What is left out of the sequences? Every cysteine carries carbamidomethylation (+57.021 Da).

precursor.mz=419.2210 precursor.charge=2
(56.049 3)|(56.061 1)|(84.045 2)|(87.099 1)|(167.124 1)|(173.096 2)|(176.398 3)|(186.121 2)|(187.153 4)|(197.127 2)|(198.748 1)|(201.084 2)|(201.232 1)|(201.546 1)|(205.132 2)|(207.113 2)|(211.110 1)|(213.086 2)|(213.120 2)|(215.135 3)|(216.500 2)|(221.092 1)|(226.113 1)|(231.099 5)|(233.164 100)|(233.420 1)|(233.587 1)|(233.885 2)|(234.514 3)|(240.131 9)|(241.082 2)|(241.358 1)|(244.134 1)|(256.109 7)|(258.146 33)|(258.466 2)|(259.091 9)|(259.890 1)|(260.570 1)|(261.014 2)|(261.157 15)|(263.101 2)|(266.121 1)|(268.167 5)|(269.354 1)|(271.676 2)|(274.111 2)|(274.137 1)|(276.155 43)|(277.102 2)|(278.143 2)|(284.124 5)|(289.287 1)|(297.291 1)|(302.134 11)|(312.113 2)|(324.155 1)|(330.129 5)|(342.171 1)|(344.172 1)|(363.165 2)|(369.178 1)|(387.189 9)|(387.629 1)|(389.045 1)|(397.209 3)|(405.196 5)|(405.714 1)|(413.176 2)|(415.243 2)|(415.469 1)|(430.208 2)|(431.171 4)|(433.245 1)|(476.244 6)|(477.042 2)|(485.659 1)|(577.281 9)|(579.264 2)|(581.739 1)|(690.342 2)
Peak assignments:
84.05: Imm-E-H2O
231.10: internal EE-CO
233.16: a2+
241.08: internal EE-H2O
258.15: y2-H2O+
259.09: internal EE
261.16: b2+
276.16: y2+
284.12: internal TAE-H2O
302.13: internal TAE
330.13: internal AEE
387.19: y3-H2O+
405.20: y3+
433.25: b4+
476.24: y4+
577.28: y5+
Possible sequences: {"FLTAEEK": "moderate, 80%", "another sequence or form": "very weak, 20%"}
Precursor neutral mass: 836.427 Da

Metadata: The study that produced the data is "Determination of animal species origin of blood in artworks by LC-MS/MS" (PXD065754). Sample conditions: extract: tryptic peptide digest. The sample was digested using trypsin. Mass spectrometer: timsTOF HT.